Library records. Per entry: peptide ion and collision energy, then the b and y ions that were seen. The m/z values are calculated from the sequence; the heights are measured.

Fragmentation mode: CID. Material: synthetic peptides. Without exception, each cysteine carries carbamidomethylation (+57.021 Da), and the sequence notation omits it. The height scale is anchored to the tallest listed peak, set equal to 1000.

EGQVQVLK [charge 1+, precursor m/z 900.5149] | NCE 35
260.197: 31 <y2+>
315.130: 297 <b3+>
359.265: 312 <y3+>
414.198: 328 <b4+>
487.324: 516 <y4+>
542.257: 422 <b5+>
586.392: 391 <y5+>
641.325: 1000 <b6+>
714.451: 94 <y6+>
754.409: 938 <b7+>
771.472: 703 <y7+>

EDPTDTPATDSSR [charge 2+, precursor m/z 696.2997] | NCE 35
349.183: 30 <y3+>
417.701: 10 <y8++>
464.210: 50 <y4+>
558.204: 30 <b5+>
565.258: 160 <y5+>
574.265: 1000 <y11++>
631.778: 30 <y12++>
636.295: 30 <y6+>
659.252: 200 <b6+>
733.348: 680 <y7+>
834.395: 280 <y8+>
949.422: 70 <y9+>
1043.416: 10 <b10+>
1050.470: 20 <y10+>
1147.523: 40 <y11+>

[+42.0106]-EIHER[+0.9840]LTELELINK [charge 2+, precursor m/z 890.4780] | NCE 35
261.156: 80 <y2+>
374.240: 60 <y3+>
422.203: 180 <b3+>
480.274: 10 <y8++>
487.324: 210 <y4+>
536.816: 40 <y9++>
551.246: 220 <b4+>
582.798: 10 <b9++>
616.366: 240 <y5+>
647.320: 130 <b10++>
679.880: 10 <y11++>
703.862: 150 <b11++>
708.331: 160 <b5+>
729.451: 270 <y6+>
748.409: 310 <y12++>
760.404: 100 <b12++>
804.951: 1000 <y13++>
817.425: 190 <b13++>
821.415: 240 <b6+>
858.493: 730 <y7+>
922.463: 40 <b7+>
959.541: 350 <y8+>
1051.505: 200 <b8+>
1072.625: 600 <y9+>
1164.589: 200 <b9+>
1229.710: 60 <y10+>
1293.632: 210 <b10+>
1358.753: 240 <y11+>
1406.716: 80 <b11+>
1519.800: 240 <b12+>
1633.843: 60 <b13+>

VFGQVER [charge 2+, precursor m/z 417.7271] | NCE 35
175.119: 30 <y1+>
247.144: 300 <b2+>
304.166: 60 <b3+>
368.193: 100 <y6++>
403.230: 90 <y3+>
432.224: 20 <b4+>
531.293: 50 <b5+>
588.310: 1000 <y5+>
660.335: 10 <b6+>
735.378: 100 <y6+>

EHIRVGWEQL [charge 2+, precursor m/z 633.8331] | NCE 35
260.160: 156 <y2+>
267.109: 156 <b2+>
380.193: 188 <b3+>
389.203: 104 <y3+>
444.240: 62 <y7++>
504.257: 146 <b8++>
536.294: 302 <b4+>
568.286: 1000 <b9++>
569.312: 448 <y9++>
575.282: 94 <y4+>
692.384: 104 <b6+>
731.372: 240 <y6+>
878.463: 208 <b7+>
887.473: 406 <y7+>
1000.557: 302 <y8+>
1007.506: 240 <b8+>
1135.564: 21 <b9+>

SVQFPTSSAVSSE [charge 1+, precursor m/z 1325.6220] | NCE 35
579.262: 10 <y6+>
660.335: 20 <b6+>
747.367: 30 <b7+>
834.399: 70 <b8+>
864.395: 1000 <y9+>
905.436: 140 <b9+>
1004.505: 490 <b10+>
1011.463: 590 <y10+>
1091.537: 190 <b11+>
1178.569: 290 <b12+>
1238.590: 10 <y12+>

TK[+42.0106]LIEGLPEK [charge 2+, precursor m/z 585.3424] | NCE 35
272.160: 360 <b2+>
276.155: 10 <y2+>
373.208: 500 <y3+>
385.245: 430 <b3+>
486.292: 60 <y4+>
498.329: 110 <b4+>
534.819: 70 <y9++>
543.314: 250 <y5+>
627.371: 80 <b5+>
672.356: 340 <y6+>
684.393: 50 <b6+>
785.440: 540 <y7+>
797.477: 250 <b7+>
898.524: 1000 <y8+>
1023.572: 40 <b9+>

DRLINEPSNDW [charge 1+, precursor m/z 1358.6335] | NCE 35
612.346: 30 <b5+>
618.252: 50 <y5+>
741.389: 200 <b6+>
925.474: 10 <b8+>
1039.517: 220 <b9+>
1154.544: 1000 <b10+>
1243.607: 730 <y10+>

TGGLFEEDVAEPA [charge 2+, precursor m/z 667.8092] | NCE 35
187.108: 20 <y2+>
316.150: 30 <y3+>
387.187: 30 <y4+>
476.250: 10 <b5+>
486.256: 20 <y5+>
601.283: 50 <y6+>
605.293: 30 <b6+>
730.325: 30 <y7+>
734.336: 30 <b7+>
849.362: 10 <b8+>
859.368: 20 <y8+>
948.431: 90 <b9+>
1019.468: 110 <b10+>
1148.511: 1000 <b11+>

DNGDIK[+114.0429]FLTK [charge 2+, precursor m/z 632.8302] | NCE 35
230.077: 230 <b2+>
248.160: 310 <y2+>
287.099: 90 <b3+>
361.245: 250 <y3+>
402.126: 240 <b4+>
432.271: 40 <y6++>
489.785: 70 <y7++>
508.313: 890 <y4+>
509.254: 240 <b8++>
515.210: 70 <b5+>
518.295: 370 <y8++>
575.317: 1000 <y9++>
750.451: 880 <y5+>
757.348: 280 <b6+>
863.535: 440 <y6+>
904.416: 90 <b7+>
978.562: 110 <y7+>
1017.500: 300 <b8+>
1035.583: 350 <y8+>
1118.548: 130 <b9+>

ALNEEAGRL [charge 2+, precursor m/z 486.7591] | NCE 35
185.128: 230 <b2+>
288.203: 60 <y2+>
299.171: 120 <b3+>
337.677: 110 <y6++>
345.224: 400 <y3+>
394.698: 850 <y7++>
416.262: 560 <y4+>
421.212: 1000 <b8++>
428.214: 260 <b4+>
451.241: 130 <y8++>
545.304: 510 <y5+>
557.257: 260 <b5+>
628.294: 210 <b6+>
674.347: 310 <y6+>
685.315: 30 <b7+>
788.390: 740 <y7+>
841.416: 190 <b8+>

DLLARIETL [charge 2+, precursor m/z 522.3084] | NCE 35
229.118: 250 <b2+>
233.150: 303 <y2+>
342.202: 184 <b3+>
362.192: 26 <y3+>
406.237: 26 <b7++>
408.253: 290 <y7++>
413.239: 79 <b4+>
456.761: 1000 <b8++>
475.276: 39 <y4+>
569.341: 66 <b5+>
631.377: 92 <y5+>
682.425: 66 <b6+>
702.414: 395 <y6+>
811.467: 513 <b7+>
815.499: 316 <y7+>
912.515: 487 <b8+>

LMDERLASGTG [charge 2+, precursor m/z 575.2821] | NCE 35
177.087: 30 <y2+>
234.108: 60 <y3+>
245.132: 110 <b2+>
321.140: 140 <y4+>
331.185: 10 <y7++>
360.159: 90 <b3+>
392.178: 60 <y5+>
395.706: 20 <y8++>
415.215: 20 <b7++>
453.220: 30 <y9++>
458.731: 50 <b8++>
487.242: 60 <b9++>
489.201: 90 <b4+>
505.262: 70 <y6+>
518.740: 70 <y10++>
537.766: 580 <b10++>
645.302: 100 <b5+>
661.363: 60 <y7+>
758.387: 160 <b6+>
790.405: 100 <y8+>
829.424: 1000 <b7+>
905.432: 660 <y9+>
916.456: 350 <b8+>
973.477: 180 <b9+>
1036.473: 30 <y10+>

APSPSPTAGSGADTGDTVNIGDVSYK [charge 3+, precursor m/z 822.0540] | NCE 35
310.176: 42 <y2+>
397.208: 183 <y3+>
440.214: 28 <b5+>
496.277: 113 <y4+>
497.764: 28 <y9++>
537.267: 14 <b6+>
611.304: 127 <y5+>
634.312: 14 <y12++>
638.314: 28 <b7+>
668.325: 901 <y6+>
684.836: 42 <y13++>
709.352: 85 <b8+>
742.349: 42 <y14++>
766.373: 28 <b9+>
777.868: 56 <y15++>
781.409: 338 <y7+>
806.378: 28 <y16++>
853.405: 85 <b10+>
878.405: 85 <y18++>
895.452: 1000 <y8+>
910.427: 28 <b11+>
964.448: 42 <y20++>
981.464: 70 <b12+>
994.520: 310 <y9+>
1095.568: 197 <y10+>
1096.491: 197 <b13+>
1105.016: 28 <y23++>
1197.538: 42 <b14+>
1210.595: 70 <y11+>
1254.560: 14 <b15+>
1267.616: 70 <y12+>
1368.664: 28 <y13+>
1369.587: 28 <b16+>
1483.691: 14 <y14+>